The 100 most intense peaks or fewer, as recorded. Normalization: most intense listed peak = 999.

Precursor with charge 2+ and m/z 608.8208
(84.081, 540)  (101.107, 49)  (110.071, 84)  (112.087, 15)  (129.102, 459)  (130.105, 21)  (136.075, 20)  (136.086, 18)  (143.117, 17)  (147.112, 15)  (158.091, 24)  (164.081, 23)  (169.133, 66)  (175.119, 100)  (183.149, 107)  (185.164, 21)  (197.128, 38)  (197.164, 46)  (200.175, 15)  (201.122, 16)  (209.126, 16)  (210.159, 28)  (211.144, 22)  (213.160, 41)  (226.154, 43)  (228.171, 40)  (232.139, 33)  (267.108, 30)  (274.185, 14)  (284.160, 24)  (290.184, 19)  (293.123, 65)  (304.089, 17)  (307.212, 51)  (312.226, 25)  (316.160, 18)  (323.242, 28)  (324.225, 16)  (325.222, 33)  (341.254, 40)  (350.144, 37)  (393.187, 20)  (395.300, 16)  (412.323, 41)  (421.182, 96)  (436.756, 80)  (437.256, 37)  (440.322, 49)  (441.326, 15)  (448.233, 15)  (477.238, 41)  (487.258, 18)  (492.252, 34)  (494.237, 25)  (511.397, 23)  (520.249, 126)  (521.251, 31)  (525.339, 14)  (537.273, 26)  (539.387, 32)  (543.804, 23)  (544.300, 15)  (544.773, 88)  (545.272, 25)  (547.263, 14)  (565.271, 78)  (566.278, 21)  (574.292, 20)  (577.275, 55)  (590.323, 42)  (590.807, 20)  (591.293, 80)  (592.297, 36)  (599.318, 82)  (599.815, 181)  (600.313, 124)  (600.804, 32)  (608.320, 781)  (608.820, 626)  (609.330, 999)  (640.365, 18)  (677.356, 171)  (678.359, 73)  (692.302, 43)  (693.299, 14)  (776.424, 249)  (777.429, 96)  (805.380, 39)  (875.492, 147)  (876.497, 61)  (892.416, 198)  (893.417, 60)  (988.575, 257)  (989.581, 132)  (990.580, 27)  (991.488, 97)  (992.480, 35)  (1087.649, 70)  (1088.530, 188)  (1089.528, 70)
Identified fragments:
  175.12 y(1)
  448.23 y(4)
  577.28 y(5)
  692.30 y(6)
  805.38 y(7)
  892.42 y(8)
  991.49 y(9)
  1088.53 y(10)
  544.77 y(10)++
  226.15 b(2)
  325.22 b(3)
  525.34 b(5)
  640.37 b(6)
  158.09 y(1)-NH3
  209.13 b(2)-NH3
  307.21 b(3)-H2O
  477.24 b(9)-H2O++
  101.11 a(1)
  599.82 parent-H2O++
  608.82 parent++
  284.16 internal PVS
  84.08 imm K-NH3
  112.09 imm R-NH3
  545.27 y(10)++ iso1
  600.31 parent-H2O++ iso1
  893.42 y(8) iso1
  1089.53 y(10) iso1
Rank 1: KPVSLDEMAAR
How sure: very strong, 99%
Molecular formula: C51H89N15O17S
Calculated monoisotopic mass: 1215.6282 Da
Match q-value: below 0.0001
Residues whose order the peaks leave open: M8-A10
Another precursor seems to contribute: KVLVVSITSNR [z=2] - b(2) 228.17, b(3) 341.25, b(4) 440.32, b(5) 539.39, y(5) 590.32, y(6) 677.36, y(7) 776.42, y(8) 875.49, y(9) 988.58, y(10) 1087.65

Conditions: Species sampled: Maribacter sp. MAR_2009_72. Sample details: strain: MAR_2009_72 (DSM 29384); material: cells; medium: HaHa_100V with 0.3 g/L casamino acids; treatment: galactose; dose: 2 g/L; time: harvest at OD600 0.25. Digested with trypsin. The instrument was Q Exactive HF, and the fragmentation method was HCD.